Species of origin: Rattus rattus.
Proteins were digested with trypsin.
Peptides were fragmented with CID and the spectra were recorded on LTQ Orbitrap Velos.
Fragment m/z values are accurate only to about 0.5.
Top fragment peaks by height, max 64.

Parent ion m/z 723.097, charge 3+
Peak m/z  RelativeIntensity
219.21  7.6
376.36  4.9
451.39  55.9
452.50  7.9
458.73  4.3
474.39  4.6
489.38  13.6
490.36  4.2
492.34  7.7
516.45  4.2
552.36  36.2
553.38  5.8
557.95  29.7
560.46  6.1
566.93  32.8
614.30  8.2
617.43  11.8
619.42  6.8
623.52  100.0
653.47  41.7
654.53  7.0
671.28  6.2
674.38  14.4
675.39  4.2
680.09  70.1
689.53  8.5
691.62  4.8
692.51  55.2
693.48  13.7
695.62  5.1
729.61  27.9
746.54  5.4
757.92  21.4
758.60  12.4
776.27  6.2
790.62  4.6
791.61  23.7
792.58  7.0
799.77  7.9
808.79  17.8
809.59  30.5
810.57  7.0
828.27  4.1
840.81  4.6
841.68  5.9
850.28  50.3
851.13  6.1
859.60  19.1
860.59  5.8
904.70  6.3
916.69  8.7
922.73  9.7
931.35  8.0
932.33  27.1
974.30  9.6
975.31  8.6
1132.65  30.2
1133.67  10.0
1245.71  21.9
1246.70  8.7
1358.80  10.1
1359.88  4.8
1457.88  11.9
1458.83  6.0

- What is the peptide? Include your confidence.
  [iTRAQ8plex]-AIAEGLGSELLVGTTK[iTRAQ8plex]
Probability: 99%
Competing matches: none

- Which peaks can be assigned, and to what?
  {"y1": 451.39, "y2": 552.36, "y3": 653.47, "y5": 809.59, "y6": 922.73, "b1": 376.36, "b2": 489.38, "b3": 560.46, "b4": 689.53, "b5": 746.54, "b6": 859.60, "b7": 916.69, "b9": 1132.65, "b9²⁺": 566.93, "b10": 1245.71, "b10²⁺": 623.52, "b11": 1358.80, "b11²⁺": 680.09, "b12": 1457.88, "b12²⁺": 729.61, "b13²⁺": 757.92, "b14²⁺": 808.79, "y4-H2O": 692.51, "y5-H2O": 791.61, "y6-H2O": 904.70, "y9-H2O²⁺": 617.43, "b9-H2O²⁺": 557.95, "b10-H2O²⁺": 614.30, "b15-H2O²⁺": 850.28, "y1 13C": 452.50, "b2 13C": 490.36, "y2 13C": 553.38, "y3 13C": 654.53, "y5 13C": 810.57, "b6 13C": 860.59, "b9 13C": 1133.67, "b10 13C": 1246.70, "b11 13C": 1359.88, "b12 13C": 1458.83}